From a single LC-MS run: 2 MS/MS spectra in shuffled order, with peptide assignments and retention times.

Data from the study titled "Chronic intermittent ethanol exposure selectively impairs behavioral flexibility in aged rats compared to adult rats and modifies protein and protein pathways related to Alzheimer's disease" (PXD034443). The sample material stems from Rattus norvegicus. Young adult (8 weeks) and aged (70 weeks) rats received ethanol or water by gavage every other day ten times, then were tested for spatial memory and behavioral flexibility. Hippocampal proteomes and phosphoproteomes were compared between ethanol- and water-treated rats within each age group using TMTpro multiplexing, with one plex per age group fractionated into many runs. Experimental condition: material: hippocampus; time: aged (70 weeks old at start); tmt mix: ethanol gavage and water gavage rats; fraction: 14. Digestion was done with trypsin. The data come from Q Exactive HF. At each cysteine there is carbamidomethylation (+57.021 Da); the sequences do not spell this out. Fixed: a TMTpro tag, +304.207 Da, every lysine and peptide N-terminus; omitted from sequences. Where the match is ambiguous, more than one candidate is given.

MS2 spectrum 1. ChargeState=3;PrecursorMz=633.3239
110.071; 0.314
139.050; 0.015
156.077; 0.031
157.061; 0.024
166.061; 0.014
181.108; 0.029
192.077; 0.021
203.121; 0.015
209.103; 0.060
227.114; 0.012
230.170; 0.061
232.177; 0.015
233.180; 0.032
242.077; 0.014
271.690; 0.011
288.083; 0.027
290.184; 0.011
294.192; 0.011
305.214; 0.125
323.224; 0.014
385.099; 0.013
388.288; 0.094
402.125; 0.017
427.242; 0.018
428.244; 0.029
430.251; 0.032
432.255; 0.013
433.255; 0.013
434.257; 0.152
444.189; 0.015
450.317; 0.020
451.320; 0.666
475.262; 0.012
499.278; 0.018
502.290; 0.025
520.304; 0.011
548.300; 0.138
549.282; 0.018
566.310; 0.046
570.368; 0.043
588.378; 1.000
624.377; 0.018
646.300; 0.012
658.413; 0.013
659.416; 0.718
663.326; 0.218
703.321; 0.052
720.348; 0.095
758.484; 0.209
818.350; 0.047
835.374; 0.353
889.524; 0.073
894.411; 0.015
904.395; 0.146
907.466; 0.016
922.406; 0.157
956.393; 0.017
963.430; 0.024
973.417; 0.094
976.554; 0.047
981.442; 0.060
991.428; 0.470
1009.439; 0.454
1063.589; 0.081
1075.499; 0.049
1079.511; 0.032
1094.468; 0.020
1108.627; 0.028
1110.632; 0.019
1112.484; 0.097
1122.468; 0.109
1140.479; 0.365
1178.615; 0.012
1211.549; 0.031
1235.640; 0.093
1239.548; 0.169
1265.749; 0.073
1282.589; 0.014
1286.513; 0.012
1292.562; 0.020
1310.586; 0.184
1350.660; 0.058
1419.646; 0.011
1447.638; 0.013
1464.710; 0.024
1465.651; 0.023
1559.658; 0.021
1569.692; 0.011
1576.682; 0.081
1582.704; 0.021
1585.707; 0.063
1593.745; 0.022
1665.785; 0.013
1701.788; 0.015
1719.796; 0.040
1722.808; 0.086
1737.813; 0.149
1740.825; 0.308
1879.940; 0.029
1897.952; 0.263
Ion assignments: H immonium = 110.07, internal-AH-CO = 181.11, internal-AH = 209.10, internal-N(+0.98)GD = 288.08, whole tag = 305.21, internal-NN(+0.98)GD = 402.13, b1 = 434.26, y1 = 451.32, a2 = 520.30, b2 = 548.30, y2-H2O = 570.37, y2 = 588.38, b3-NH3 = 646.30, y3 = 659.42, b3 = 663.33, b4-NH3 = 703.32, b4 = 720.35, y4 = 758.48, b5-NH3 = 818.35, b5 = 835.37, y5 = 889.52, a6 = 894.41, b6-H2O = 904.40, b6 = 922.41, y6 = 976.55, a7 = 981.44, b7-H2O = 991.43, b7 = 1009.44, y7 = 1063.59, a8 = 1112.48, b8-H2O = 1122.47, b8 = 1140.48, y8 = 1178.62, a9 = 1211.55, y9 = 1235.64, b9 = 1239.55, a10 = 1282.59, b10 = 1310.59, y10 = 1350.66, a11 = 1419.65, b11 = 1447.64, y11 = 1464.71, p = 1897.95
Matches:
1) ENN(+0.98)GDSSMVAHK: confident
tR = 32.0 min

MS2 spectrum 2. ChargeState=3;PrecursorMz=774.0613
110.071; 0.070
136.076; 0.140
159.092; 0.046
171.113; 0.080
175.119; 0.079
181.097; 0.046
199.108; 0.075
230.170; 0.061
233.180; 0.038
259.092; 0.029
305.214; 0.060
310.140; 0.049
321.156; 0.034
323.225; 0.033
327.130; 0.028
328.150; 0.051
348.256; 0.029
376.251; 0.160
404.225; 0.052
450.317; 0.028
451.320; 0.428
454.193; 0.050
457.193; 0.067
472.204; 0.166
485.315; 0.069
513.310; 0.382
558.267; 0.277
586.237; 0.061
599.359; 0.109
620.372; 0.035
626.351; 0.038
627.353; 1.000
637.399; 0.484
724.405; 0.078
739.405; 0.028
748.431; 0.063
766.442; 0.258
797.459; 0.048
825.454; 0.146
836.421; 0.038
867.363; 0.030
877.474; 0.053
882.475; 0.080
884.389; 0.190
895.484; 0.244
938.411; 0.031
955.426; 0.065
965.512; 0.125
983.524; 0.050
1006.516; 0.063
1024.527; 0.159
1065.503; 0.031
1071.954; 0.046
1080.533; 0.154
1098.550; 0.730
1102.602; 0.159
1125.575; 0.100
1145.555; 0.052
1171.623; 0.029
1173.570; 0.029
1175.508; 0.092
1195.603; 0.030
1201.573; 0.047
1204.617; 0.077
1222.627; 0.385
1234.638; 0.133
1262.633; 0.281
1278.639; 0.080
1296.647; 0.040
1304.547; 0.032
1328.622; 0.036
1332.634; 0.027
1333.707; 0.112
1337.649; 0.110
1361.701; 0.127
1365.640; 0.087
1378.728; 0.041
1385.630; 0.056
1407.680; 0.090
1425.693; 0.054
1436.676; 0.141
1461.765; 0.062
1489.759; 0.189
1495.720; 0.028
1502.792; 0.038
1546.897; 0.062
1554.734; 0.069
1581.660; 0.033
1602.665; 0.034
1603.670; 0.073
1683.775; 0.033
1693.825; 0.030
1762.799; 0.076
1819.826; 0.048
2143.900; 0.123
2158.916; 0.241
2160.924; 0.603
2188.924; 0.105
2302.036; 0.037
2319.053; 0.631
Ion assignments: H immonium = 110.07, W immonium = 159.09, internal-PT-CO = 171.11, internal-PT-H2O = 181.10, internal-PT = 199.11, internal-EE = 259.09, whole tag = 305.21, internal-PTE-H2O = 310.14, internal-PTE = 328.15, a1 = 348.26, b1 = 376.25, b5-H2O 2+ = 404.23, y1 = 451.32, internal-PTEE = 457.19, internal-PTGTD = 472.20, a2 = 485.32, b2 = 513.31, internal-PTEEE = 586.24, a3 = 599.36, y2-NH3 = 620.37, b3 = 627.35, y2 = 637.40, b4 = 724.41, y3-H2O = 748.43, y3 = 766.44, a5 = 797.46, b5 = 825.45, y4-H2O = 877.47, b6 = 882.48, y4 = 895.48, b7-H2O = 965.51, b7 = 983.52, y5-H2O = 1006.52, y5 = 1024.53, b8-H2O = 1080.53, b8 = 1098.55, y6 = 1125.58, b9 = 1195.60, y7-H2O = 1204.62, y7 = 1222.63, b10-H2O = 1278.64, b10 = 1296.65, y8 = 1337.65, b11-H2O = 1407.68, b11 = 1425.69, y10 = 1495.72, b12 = 1554.73, b13 = 1683.78, y12 = 1693.83
Matches:
1) AHNPTGTDPTEEEWK: confident
tR = 42.1 min